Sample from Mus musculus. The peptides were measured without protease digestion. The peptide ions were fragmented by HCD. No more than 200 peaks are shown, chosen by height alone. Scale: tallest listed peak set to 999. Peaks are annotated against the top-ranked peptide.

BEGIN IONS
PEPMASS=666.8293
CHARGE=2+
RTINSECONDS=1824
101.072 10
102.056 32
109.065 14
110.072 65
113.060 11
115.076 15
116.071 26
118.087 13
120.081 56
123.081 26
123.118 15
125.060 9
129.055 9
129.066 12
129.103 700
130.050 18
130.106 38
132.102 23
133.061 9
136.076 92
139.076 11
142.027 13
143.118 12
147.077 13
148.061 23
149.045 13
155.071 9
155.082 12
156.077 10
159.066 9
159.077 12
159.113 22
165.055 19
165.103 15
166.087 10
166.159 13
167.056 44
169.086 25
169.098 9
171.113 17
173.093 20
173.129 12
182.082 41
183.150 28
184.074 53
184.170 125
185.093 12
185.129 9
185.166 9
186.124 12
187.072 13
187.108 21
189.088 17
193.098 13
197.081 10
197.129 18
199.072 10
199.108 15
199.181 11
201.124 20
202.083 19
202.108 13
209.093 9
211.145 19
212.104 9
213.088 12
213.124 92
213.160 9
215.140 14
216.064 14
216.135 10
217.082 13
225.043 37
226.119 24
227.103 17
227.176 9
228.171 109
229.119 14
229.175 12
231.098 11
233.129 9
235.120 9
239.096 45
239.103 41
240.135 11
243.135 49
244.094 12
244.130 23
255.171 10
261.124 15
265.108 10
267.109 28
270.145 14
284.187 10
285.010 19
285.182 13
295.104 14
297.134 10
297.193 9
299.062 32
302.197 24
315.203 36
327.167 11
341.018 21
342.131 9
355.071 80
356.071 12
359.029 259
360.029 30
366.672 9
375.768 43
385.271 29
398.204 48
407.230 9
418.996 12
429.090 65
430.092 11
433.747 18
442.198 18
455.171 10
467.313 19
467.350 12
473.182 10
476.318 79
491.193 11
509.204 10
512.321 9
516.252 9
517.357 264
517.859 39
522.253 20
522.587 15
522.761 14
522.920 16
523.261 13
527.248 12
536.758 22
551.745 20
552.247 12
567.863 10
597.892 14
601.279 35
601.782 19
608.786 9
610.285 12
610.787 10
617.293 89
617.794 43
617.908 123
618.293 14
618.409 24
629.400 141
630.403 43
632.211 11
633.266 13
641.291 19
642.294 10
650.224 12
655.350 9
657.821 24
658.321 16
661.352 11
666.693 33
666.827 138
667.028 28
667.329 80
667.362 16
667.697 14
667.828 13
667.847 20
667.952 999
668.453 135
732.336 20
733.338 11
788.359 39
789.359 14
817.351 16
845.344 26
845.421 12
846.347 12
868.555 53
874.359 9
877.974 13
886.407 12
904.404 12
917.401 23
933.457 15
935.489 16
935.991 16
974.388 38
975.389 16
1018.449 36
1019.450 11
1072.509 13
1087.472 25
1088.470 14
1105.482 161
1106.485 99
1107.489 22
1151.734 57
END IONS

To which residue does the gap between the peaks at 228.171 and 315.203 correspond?
For a gap of 87.032, the match is serine (S), with residue mass 87.032.

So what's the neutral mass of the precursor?
1331.644 Da, where the mass equals 2 times (m/z − 1.00728).

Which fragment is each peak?
132.10 [y1 +L], 398.20 [y3 +HE], 527.25 [y4 +E], 641.29 [y5 +N], 788.36 [y6 +F], 917.40 [y7 +E], 1018.45 [y8 +T], 1105.48 [y9 +S], 617.29 [y10++ +K], 228.17 [b2 +VK], 315.20 [b3 +S], 1072.51 [b9], 536.76 [b9++], 601.28 [b10++ +E], 243.14 [y2-H2O], 1087.47 [y9-H2O], 211.15 [b2-NH3], 297.19 [b3-H2O], 657.82 [precursor-H2O++], 666.83 [precursor++], 102.06 [imm(E)], 110.07 [imm(H)], 120.08 [imm(F)], 229.18 [b2 isotope], 601.78 [b10++ isotope], 617.79 [y10++ isotope], 618.29 [y10++ 2nd isotope], 642.29 [y5 isotope], 658.32 [precursor-H2O++ isotope], 667.33 [precursor++ isotope], 667.83 [precursor++ 2nd isotope], 789.36 [y6 isotope], 1019.45 [y8 isotope], 1088.47 [y9-H2O isotope], 1106.49 [y9 isotope], 1107.49 [y9 2nd isotope]

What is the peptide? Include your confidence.
VKSTEFNEHEL [confident]

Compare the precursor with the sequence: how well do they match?
Calculated m/z: 666.8251; error: +6.2 ppm.

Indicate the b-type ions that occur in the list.
b2, b3, b9 and b10.

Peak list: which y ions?
y1, y3, y4, y5, y6, y7, y8, y9 and y10.

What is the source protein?
Visinin-like protein 1 (Vsnl1, P62761), residues 17 to 27.